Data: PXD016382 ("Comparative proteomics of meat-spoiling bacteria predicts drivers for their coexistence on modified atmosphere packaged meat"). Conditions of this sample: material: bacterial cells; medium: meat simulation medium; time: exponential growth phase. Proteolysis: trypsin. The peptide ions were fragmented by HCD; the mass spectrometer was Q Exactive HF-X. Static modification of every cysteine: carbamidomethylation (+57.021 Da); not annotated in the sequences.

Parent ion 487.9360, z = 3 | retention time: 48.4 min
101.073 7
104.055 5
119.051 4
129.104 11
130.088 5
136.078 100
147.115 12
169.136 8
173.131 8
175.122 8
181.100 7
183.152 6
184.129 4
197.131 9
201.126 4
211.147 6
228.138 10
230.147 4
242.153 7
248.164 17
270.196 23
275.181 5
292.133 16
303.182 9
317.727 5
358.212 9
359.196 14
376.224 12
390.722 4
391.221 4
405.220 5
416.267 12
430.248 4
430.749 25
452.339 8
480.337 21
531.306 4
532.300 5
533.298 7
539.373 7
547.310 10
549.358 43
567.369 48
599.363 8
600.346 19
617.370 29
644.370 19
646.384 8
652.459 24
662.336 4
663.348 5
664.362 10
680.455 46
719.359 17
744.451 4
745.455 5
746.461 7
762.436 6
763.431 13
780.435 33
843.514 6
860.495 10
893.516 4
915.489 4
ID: KLSISDVGDMIQR
Certainty: probable
Competing matches: none
Chemical formula: C61H108N18O21S
Cleavages seen: 7 of 12
Neutral mass: 1460.786 Da
What each peak is: 101.07: immonium Q | 104.06: immonium M | 175.12: y1 | 303.18: y2 | 416.27: y3 | 547.31: y4 | 644.37: b6 | 662.34: y5 | 719.36: y6 | 915.49: b9
Probably co-isolated: RLPLSLYQIQTK, 3+, precursor 487.30. Ions: 147.12: y1 | 248.16: y2 | 270.20: b2 | 376.22: y3 | 480.34: b4 | 567.37: b5 | 617.37: y5 | 680.46: b6 | 780.44: y6 | 843.51: b7 | 893.52: y7